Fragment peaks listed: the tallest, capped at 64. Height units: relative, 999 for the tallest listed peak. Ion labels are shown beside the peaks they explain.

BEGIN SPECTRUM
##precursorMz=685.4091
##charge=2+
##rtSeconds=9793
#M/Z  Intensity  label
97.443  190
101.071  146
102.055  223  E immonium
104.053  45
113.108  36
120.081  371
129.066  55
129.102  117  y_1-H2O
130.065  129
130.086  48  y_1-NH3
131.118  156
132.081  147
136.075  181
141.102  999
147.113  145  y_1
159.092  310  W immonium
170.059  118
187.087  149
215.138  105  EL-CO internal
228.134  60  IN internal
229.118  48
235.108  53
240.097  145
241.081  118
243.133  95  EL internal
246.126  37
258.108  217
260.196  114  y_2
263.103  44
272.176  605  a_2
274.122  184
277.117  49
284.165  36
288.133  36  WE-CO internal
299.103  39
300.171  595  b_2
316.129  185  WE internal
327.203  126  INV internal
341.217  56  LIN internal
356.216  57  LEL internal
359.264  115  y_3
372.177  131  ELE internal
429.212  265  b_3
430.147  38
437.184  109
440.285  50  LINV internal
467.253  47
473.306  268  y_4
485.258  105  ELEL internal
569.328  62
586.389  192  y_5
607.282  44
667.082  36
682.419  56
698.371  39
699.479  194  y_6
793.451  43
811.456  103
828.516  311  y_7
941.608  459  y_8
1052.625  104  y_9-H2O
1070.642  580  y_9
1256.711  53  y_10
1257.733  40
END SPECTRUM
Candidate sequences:
#1 IWELELINVLK	0.99
PTMs: none | Molecular formula: C66H108N14O17 | Error: +1.4 ppm | Intensity explained: 57% | Bond coverage: 10 of 10 | Source protein: Ankyrin repeat and sterile alpha motif domain-containing protein 1B (Anks1b, Q8BIZ1) | Protein positions: 918-928 | Protein's organism: Mus musculus | Observed mass: 1368.804 Da | Order not shown by the fragments: none

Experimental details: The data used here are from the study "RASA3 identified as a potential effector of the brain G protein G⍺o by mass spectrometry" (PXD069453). The sample analysed here came from Mus musculus. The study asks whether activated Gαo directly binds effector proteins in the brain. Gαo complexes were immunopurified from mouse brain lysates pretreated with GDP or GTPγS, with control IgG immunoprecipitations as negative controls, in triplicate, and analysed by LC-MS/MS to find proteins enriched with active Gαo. Recorded for this sample: material: whole brain lysate immunoprecipitate; treatment: control IgG IP; extract: gel plug in-gel tryptic digest. For digestion, trypsin was used. Spectra from Q Exactive Plus, fragmentation method HCD.